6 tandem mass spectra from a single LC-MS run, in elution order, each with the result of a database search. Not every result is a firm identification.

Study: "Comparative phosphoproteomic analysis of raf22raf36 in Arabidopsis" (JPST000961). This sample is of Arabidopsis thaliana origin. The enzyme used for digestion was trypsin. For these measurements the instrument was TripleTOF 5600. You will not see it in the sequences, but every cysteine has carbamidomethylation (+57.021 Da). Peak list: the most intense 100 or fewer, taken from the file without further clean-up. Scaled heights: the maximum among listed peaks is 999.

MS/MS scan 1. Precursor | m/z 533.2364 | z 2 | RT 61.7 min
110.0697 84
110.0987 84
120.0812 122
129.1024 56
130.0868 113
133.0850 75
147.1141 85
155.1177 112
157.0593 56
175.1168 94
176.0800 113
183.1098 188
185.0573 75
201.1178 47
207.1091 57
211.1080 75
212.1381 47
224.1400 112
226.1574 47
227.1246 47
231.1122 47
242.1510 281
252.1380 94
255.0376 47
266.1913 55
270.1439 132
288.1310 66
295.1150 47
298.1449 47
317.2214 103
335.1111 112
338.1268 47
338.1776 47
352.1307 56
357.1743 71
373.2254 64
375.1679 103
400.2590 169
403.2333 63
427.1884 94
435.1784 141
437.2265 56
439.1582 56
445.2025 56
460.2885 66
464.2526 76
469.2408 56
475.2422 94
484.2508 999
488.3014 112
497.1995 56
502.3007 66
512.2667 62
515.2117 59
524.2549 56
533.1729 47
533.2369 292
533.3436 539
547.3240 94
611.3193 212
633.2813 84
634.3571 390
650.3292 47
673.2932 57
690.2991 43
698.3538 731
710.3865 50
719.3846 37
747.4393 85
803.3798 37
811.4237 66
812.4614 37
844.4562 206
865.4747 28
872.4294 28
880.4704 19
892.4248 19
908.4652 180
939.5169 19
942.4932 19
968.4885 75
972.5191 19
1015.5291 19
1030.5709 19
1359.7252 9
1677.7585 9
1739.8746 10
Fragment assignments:
* 147.1141 = y1+ +K
* 317.2214 = y3+ +GI
* 464.2526 = y4+ +M[Oxidation]
* 611.3193 = y5+ +F
* 698.3538 = y6+ +S
* 811.4237 = y7+ +L
* 255.0376 = b2+ +S[Phospho]S
* 129.1024 = y1-H2O+
* 130.0868 = y1-NH3+
* 547.3240 = y5-CH4SO+
* 634.3571 = y6-CH4SO+
* 747.4393 = y7-CH4SO+
* 880.4704 = y8-H2O+
* 157.0593 = b2-H3PO4+
* 270.1439 = b3-H3PO4+
* 357.1743 = b4-H3PO4+
* 484.2508 = p-H3PO4++
* 533.2369 = p++
* 352.1307 = internal-FM[Oxidation]G
* 120.0812 = imm F
Candidates, best first:
- S[Phospho]SLSFM[Oxidation]GIK: low
- SS[Phospho]LSFM[Oxidation]GIK: low

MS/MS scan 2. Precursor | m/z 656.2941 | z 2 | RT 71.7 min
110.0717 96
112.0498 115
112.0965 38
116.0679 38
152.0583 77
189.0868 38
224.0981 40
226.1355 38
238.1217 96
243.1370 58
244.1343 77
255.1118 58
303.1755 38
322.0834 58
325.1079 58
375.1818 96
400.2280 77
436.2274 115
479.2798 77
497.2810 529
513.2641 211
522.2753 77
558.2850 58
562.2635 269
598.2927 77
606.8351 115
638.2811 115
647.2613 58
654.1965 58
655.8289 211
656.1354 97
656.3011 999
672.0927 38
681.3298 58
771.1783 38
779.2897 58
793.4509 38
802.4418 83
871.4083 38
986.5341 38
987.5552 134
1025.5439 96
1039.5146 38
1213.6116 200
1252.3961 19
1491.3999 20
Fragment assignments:
* 303.1755 = y3+ +GAR
* 400.2280 = y4+ +P
* 497.2810 = y5+ +P
* 802.4418 = y8+ +PAH
* 562.2635 = y11++ +PGS[Phospho]
* 189.0868 = b2+ +ST
* 436.2274 = y9-H3PO4++
* 1025.5439 = y11-H3PO4+
* 513.2641 = y11-H3PO4++
* 1039.5146 = b12-H3PO4+
* 110.0717 = imm H
Candidates, best first:
- STPGS[Phospho]PAHPPGAR: very high

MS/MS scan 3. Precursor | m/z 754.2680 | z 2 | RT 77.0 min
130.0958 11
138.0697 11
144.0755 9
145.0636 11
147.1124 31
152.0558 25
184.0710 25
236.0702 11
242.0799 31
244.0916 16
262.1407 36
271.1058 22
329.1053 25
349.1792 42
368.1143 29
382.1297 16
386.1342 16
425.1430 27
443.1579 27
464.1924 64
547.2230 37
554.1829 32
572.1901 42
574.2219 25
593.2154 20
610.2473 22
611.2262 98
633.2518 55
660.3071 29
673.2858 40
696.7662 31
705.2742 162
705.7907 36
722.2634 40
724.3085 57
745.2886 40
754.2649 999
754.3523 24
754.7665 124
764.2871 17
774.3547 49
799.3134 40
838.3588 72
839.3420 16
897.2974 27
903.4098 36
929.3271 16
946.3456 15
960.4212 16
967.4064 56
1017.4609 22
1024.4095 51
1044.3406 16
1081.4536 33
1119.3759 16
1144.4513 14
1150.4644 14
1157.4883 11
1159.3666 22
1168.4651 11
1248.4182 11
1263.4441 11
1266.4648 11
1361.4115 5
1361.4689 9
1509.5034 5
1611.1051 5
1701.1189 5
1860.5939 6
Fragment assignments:
* 147.1124 = y1+ +K
* 262.1407 = y2+ +D
* 464.1924 = y4+ +DS
* 611.2262 = y5+ +M[Oxidation]
* 724.3085 = y6+ +L
* 838.3588 = y7+ +N
* 967.4064 = y8+ +E
* 1024.4095 = y9+ +G
* 1081.4536 = y10+ +G
* 1248.4182 = y11+ +S[Phospho]
* 145.0636 = b2+ +SG
* 897.2974 = b9+
* 1044.3406 = b10+ +M[Oxidation]
* 1159.3666 = b11+ +D
* 1361.4115 = b13+ +SD
* 593.2154 = y5-H2O+
* 903.4098 = y8-CH4SO+
* 960.4212 = y9-CH4SO+
* 1150.4644 = y11-H3PO4+
* 633.2518 = y12-H3PO4++
* 242.0799 = b3-H2O+
* 329.1053 = b4-H3PO4+
* 386.1342 = b5-H3PO4+
* 443.1579 = b6-H3PO4+
* 572.1901 = b7-H3PO4+
* 799.3134 = b9-H3PO4+
* 946.3456 = b10-H3PO4+
* 1263.4441 = b13-H3PO4+
* 705.2742 = p-H3PO4++
* 722.2634 = p-CH4SO++
* 754.2649 = p++
* 244.0916 = internal-EN
* 754.7665 = p++ M+1
Candidates, best first:
- SGDS[Phospho]GGENLM[Oxidation]DSDK: low
- S[Phospho]GDSGGENLM[Oxidation]DSDK: low

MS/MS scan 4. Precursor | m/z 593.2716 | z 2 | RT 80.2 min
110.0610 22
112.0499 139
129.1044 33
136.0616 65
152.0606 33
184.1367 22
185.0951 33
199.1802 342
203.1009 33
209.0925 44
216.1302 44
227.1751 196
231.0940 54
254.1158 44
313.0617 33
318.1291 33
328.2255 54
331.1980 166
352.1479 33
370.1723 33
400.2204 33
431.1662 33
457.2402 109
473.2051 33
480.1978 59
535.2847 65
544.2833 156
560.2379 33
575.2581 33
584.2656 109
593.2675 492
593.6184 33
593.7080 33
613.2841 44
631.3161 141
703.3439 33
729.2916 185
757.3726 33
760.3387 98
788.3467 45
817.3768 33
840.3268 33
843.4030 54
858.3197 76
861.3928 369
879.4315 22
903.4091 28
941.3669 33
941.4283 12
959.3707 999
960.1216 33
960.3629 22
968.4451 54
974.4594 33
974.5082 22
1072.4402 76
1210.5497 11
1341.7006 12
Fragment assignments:
* 331.1980 = y3+ +PSK
* 729.2916 = y7+
* 858.3197 = y8+ +E
* 959.3707 = y9+ +T
* 480.1978 = y9++
* 1072.4402 = y10+ +I
* 227.1751 = b2+ +LI
* 328.2255 = b3+ +T
* 216.1302 = y2-H2O+
* 400.2204 = y4-H3PO4+
* 457.2402 = y5-H3PO4+
* 631.3161 = y7-H3PO4+
* 760.3387 = y8-H3PO4+
* 840.3268 = y8-H2O+
* 861.3928 = y9-H3PO4+
* 941.3669 = y9-H2O+
* 757.3726 = b8-H3PO4+
* 199.1802 = a2+
* 544.2833 = p-H3PO4++
* 584.2656 = p-H2O++
* 318.1291 = internal-TES
Candidates, best first:
- LITESSGS[Phospho]PSK: high

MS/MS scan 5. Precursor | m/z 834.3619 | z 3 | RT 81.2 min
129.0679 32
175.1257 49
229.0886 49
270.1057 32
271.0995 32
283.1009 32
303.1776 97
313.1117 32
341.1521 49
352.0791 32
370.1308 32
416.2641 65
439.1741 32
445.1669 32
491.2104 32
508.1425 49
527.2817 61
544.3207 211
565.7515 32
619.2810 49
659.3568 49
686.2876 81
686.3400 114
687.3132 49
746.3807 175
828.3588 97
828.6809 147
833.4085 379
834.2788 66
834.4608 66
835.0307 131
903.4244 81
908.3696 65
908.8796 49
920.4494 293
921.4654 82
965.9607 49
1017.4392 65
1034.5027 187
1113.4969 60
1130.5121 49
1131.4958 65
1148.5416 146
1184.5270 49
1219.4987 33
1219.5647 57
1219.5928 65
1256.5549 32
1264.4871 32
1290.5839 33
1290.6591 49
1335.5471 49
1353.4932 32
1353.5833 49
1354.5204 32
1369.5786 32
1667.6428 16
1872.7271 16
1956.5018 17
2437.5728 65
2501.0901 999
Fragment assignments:
* 303.1776 = y2+ +QR
* 416.2641 = y3+ +I
* 544.3207 = y4+ +Q
* 659.3568 = y5+ +D
* 746.3807 = y6+ +S
* 920.4494 = y8+ +SS
* 1034.5027 = y9+ +N
* 1148.5416 = y10+ +N
* 1219.5647 = y11+ +A
* 1290.5839 = y12+ +A
* 908.3696 = y17++
* 129.0679 = b2+ +AG
* 903.4244 = y8-NH3+
* 1130.5121 = y10-H2O+
* 1131.4958 = y10-NH3+
* 965.9607 = y19-H3PO4++
* 341.1521 = b4-H2O+
* 1113.4969 = b12-H3PO4+
* 1184.5270 = b13-H3PO4+
* 1264.4871 = b13-H2O+
* 1335.5471 = b14-H2O+
* 828.3588 = p-H2O+++
* 828.6809 = p-NH3+++
* 2501.0901 = p+
Candidates, best first:
- AGTENGRPS[Phospho]SSSAANNSSSDQIQR: very low
- AGTENGRPSS[Phospho]SSAANNSSSDQIQR: very low
- AGTENGRPSSS[Phospho]SAANNSSSDQIQR: very low
- AGTENGRPSSSS[Phospho]AANNSSSDQIQR: very low

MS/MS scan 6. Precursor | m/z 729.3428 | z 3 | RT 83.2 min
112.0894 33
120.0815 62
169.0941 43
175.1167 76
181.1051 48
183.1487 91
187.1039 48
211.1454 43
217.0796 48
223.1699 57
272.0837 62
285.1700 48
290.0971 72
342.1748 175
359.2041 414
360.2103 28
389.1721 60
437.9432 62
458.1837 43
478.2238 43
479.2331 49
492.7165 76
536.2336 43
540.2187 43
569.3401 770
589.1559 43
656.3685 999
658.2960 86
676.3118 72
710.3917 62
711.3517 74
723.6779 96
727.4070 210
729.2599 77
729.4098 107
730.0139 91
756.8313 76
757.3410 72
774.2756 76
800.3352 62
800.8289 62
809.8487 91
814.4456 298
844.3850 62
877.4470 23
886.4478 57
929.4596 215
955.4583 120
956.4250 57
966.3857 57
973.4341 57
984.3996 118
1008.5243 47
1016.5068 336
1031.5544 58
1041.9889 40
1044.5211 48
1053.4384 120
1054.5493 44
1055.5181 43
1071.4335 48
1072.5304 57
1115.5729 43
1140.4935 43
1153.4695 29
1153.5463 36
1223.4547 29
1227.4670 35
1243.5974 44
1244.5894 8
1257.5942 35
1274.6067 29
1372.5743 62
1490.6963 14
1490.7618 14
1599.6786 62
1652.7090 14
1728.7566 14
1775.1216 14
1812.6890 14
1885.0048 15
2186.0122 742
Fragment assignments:
* 175.1167 = y1+ +R
* 359.2041 = y3+ +PS
* 569.3401 = y5+ +PI
* 285.1700 = y5++
* 656.3685 = y6+ +S
* 727.4070 = y7+ +A
* 814.4456 = y8+ +S
* 929.4596 = y9+ +D
* 1016.5068 = y10+ +S
* 1115.5729 = y11+ +V
* 774.2756 = b6+
* 984.3996 = b8+ +PL
* 492.7165 = b8++
* 1071.4335 = b9+ +S
* 536.2336 = b9++
* 1372.5743 = b12+ +VSD
* 342.1748 = y3-NH3+
* 710.3917 = y7-NH3+
* 676.3118 = b6-H3PO4+
* 886.4478 = b8-H3PO4+
* 966.3857 = b8-H2O+
* 1053.4384 = b9-H2O+
* 1072.5304 = b10-H3PO4+
* 1153.4695 = b10-NH3+
* 1274.6067 = b12-H3PO4+
* 756.8313 = b14-H2O++
* 1599.6786 = b15-H2O+
* 800.3352 = b15-H2O++
* 956.4250 = a8+
* 723.6779 = p-NH3+++
* 2186.0122 = p+
* 183.1487 = internal-PL-CO
* 211.1454 = internal-PL
* 290.0971 = internal-SDS
* 120.0815 = imm F
* 360.2103 = y3+ M+1
Candidates, best first:
- TS[Phospho]SFRDPLSVSDSASPIPSR: low
- T[Phospho]SSFRDPLSVSDSASPIPSR: very low
- TSS[Phospho]FRDPLSVSDSASPIPSR: very low